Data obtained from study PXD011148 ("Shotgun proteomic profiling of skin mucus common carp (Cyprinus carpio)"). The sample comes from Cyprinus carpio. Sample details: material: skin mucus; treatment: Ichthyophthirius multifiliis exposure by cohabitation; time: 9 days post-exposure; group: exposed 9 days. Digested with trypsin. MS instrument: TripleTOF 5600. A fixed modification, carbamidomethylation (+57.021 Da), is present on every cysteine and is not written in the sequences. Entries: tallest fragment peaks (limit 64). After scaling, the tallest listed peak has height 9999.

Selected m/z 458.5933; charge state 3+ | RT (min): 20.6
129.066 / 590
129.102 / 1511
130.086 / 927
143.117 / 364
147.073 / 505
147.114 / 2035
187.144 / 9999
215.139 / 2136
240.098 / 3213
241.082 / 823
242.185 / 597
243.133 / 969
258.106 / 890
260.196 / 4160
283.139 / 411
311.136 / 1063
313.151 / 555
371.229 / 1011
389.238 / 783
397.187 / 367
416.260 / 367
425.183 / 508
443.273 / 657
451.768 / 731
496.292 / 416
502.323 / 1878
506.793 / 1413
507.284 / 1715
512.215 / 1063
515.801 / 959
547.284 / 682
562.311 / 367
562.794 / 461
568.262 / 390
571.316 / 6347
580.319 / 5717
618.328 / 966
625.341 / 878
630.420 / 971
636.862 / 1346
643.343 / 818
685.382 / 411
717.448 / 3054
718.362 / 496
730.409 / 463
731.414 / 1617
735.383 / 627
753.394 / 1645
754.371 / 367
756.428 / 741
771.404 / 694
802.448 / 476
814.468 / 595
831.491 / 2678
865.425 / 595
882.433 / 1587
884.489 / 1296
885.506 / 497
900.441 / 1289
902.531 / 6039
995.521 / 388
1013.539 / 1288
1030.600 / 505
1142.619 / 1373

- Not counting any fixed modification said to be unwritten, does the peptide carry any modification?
  None.

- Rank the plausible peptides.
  {"TLEQANSKLELK": "high, 99%"}

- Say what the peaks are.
  147.114 (y1); 260.196 (y2); 389.238 (y3); 502.323 (y4); 630.420 (y5); 717.448 (y6); 831.491 (y7); 902.531 (y8); 451.768 (y8²⁺); 1030.600 (y9); 515.801 (y9²⁺); 580.319 (y10²⁺); 636.862 (y11²⁺); 215.139 (b2); 129.102 (y1-H2O); 130.086 (y1-NH3); 242.185 (y2-H2O); 371.229 (y3-H2O); 814.468 (y7-NH3); 885.506 (y8-NH3); 506.793 (y9-H2O²⁺); 507.284 (y9-NH3²⁺); 1142.619 (y10-NH3); 571.316 (y10-H2O²⁺); 187.144 (a2); 240.098 (internal-EQ-H2O); 243.133 (internal-LE); 258.106 (internal-EQ)

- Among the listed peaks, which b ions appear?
  b2.

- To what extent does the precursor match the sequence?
  Using the theoretical m/z of 458.5927, one obtains an error of +1.4 ppm.

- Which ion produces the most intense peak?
  You are looking at a2 at m/z 187.144, which corresponds to the first 2 residues (TL), charge 1+, minus CO.

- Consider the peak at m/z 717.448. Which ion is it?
  The signal at m/z 717.448 is annotated y6: the last 6 residues (SKLELK), charge 1+.